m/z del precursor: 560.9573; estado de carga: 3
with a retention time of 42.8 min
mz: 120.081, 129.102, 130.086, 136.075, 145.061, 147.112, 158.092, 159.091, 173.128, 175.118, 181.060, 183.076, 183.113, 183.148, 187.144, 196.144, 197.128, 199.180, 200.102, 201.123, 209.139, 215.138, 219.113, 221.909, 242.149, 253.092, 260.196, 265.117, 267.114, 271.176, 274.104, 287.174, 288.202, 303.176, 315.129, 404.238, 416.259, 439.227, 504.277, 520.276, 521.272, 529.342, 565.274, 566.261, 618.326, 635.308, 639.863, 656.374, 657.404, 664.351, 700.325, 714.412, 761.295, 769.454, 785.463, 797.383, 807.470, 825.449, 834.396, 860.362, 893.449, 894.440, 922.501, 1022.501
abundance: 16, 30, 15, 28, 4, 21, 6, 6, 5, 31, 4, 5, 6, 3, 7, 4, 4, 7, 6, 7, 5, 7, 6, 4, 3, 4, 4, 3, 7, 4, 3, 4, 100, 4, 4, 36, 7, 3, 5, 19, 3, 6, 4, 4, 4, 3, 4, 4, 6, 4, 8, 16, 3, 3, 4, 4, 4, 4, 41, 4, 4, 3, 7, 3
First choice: SGEEHDKLQQLLQR
Assignment confidence: very likely
Modified residues: none | Source protein: rRNA biogenesis protein RRP36 (Rrp36, A0A3B2WB30) | Residues: 146-159 | Organism: Mus musculus | Observed mass: 1679.850 Da | Residues the ladder does not order: S1-G2, H5-L8
Fragment matches:
m/z 145.061: b2
m/z 158.092: y1-NH3
m/z 175.118: y1
m/z 274.104: b3
m/z 303.176: y2
m/z 416.259: y3
m/z 529.342: y4
m/z 639.863: y10^2
m/z 657.404: y5
m/z 785.463: y6

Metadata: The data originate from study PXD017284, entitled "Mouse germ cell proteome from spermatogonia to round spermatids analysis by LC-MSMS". Material from Mus musculus was analysed. Sample details: material: male germ cells; fraction: fraction 1. Digestion enzyme: trypsin. Run on Q Exactive HF, fragmented with HCD.